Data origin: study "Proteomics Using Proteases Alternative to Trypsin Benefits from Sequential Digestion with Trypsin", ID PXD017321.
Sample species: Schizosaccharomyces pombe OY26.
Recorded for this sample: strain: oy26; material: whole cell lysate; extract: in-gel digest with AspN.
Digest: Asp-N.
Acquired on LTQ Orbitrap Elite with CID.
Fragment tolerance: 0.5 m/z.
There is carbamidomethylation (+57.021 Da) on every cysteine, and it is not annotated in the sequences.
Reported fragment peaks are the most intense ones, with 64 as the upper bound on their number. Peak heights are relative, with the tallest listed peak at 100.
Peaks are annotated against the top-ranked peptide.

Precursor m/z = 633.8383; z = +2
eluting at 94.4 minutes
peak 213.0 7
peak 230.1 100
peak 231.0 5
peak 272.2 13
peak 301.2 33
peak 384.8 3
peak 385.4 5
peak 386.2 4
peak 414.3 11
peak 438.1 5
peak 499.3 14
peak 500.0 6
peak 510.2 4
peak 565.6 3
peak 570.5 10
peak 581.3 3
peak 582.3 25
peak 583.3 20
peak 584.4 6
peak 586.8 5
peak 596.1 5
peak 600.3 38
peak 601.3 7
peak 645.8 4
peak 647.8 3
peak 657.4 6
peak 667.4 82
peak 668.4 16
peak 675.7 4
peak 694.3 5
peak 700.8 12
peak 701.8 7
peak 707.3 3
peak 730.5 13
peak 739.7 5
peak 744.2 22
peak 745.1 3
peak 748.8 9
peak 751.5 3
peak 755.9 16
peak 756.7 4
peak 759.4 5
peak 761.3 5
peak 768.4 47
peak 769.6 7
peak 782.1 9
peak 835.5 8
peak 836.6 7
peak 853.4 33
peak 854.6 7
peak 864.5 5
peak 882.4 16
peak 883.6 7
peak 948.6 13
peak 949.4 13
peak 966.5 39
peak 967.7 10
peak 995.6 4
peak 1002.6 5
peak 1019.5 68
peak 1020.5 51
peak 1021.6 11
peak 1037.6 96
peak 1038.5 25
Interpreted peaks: y(2) at 230.1 | y(3) at 301.2 | y(4) at 414.3 | y(6) at 570.5 | y(7) at 667.4 | y(8) at 768.4 | y(9) at 882.4 | y(10) at 995.6 | b(3) at 272.2 | b(5) at 499.3 | b(6) at 600.3 | b(9) at 853.4 | b(10) at 966.5 | b(11) at 1037.6 | y(2)-NH3 at 213.0 | y(8)-NH3 at 751.5 | y(9)-H2O at 864.5 | b(6)-H2O at 582.3 | b(9)-H2O at 835.5 | b(10)-H2O at 948.6 | b(11)-H2O at 1019.5 | b(6) M+1 at 601.3 | y(7) M+1 at 668.4 | y(8) M+1 at 769.6 | b(9) M+1 at 854.6 | y(9) M+1 at 883.6 | b(10) M+1 at 967.7 | b(11)-H2O M+1 at 1020.5 | b(11) M+1 at 1038.5
Proposed peptides:
#1 DGVINTPGVLAPN (confidence 99%)
Modified residues: none | Elemental formula: C55H91N15O19 | Backbone bonds with an ion: 8 of 12 | Source protein: Saccharopine dehydrogenase [NADP(+), L-glutamate-forming] (lys9, O59711) | Protein positions: 411-423 | Measured neutral mass: 1265.662 Da | Order not shown by the fragments: D1-V3, G8-V9, P12-N13